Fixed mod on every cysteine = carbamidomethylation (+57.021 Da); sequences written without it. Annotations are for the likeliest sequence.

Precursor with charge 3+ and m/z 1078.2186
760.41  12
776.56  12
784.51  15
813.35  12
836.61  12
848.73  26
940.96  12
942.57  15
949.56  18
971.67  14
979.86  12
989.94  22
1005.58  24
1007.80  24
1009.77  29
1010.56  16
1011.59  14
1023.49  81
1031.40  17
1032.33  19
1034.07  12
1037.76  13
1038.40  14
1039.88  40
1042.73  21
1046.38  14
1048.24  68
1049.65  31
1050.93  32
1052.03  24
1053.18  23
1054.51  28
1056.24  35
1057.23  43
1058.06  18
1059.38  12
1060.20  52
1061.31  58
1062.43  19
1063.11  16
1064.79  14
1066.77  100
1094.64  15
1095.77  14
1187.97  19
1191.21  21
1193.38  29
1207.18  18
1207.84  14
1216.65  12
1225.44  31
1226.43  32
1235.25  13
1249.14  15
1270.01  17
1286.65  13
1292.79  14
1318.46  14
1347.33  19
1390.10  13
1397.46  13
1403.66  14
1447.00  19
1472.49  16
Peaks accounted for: 848.73 y7; 949.56 y8 +T; 1225.44 y23++; 1318.46 y25++ +AD; 1403.66 y27++ +LG; 784.51 b8; 1193.38 b24++; 1390.10 y12 or b13; 1447.00 y13 or b14
Potential peptides:
  LGEKLGADPM[Oxidation]TFLGLGGIGDLIVTCTSTHSR	0.90
Calculated monoisotopic mass: 3231.6268 Da | Mass error: +2.2 ppm | Matched intensity: 12% | Neutral mass: 3231.634 Da | Residues the ladder does not order: L1-K4, L5-G6, A7-D8, P9-V23, C25-R31

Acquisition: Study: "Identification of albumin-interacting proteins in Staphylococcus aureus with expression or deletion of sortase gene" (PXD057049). The specimen is from Staphylococcus aureus. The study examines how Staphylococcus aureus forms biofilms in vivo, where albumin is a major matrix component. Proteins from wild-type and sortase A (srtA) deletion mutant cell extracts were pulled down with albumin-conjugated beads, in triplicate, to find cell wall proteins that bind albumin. Experimental condition: genotype: wild type; treatment: albumin bait; extract: albumin pull-down. Proteins were cut into peptides with trypsin. Tandem mass spectra were obtained on LTQ Orbitrap Elite by means of CID fragmentation. Fragment tolerance: 0.5 m/z.